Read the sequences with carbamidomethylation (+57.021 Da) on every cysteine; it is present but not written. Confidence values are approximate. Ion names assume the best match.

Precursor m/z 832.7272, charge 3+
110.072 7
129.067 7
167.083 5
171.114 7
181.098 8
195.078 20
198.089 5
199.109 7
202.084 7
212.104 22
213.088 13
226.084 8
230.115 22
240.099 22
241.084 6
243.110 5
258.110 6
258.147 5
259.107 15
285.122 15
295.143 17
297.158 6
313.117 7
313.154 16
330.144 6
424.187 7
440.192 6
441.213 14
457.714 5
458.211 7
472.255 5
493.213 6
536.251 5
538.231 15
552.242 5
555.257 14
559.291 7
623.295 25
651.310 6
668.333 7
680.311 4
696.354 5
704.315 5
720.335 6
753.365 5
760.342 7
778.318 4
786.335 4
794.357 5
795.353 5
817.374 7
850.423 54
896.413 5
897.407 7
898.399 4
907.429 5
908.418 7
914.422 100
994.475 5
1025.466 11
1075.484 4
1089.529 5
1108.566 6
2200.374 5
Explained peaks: 110.072 -> imm. H, 230.115 -> a2, 240.099 -> b2-H2O, 241.084 -> b2-NH3, 243.110 -> int. NGA, 258.110 -> b2, 258.147 -> y2-NH3, 259.107 -> int. SNG, 295.143 -> int. PTN-H2O, 297.158 -> int. AQP, 313.154 -> int. PTN, 330.144 -> int. SNGA, 441.213 -> int. PTNQ, 457.714 -> y8(2+), 472.255 -> y4-CH4SO, 536.251 -> y4, 552.242 -> b5-H2O, 555.257 -> int. PTNQN, 623.295 -> y5, 680.311 -> b6-H2O, 753.365 -> y7-CH4SO, 760.342 -> y6, 794.357 -> b7-H2O, 817.374 -> y7, 850.423 -> y8-CH4SO, 896.413 -> y8-H2O, 897.407 -> y8-NH3, 907.429 -> b8-H2O, 908.418 -> b8-NH3, 914.422 -> y8, 994.475 -> b9-H2O, 1025.466 -> y9-NH3
Assignment: QEPTNQNLSISNGAQPGHSNM[Oxidation]QK (confidence 0.60)
Precursor neutral mass: 2495.160 Da

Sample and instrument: The sample derives from Homo sapiens. Protease used: trypsin. Fragmentation | HCD.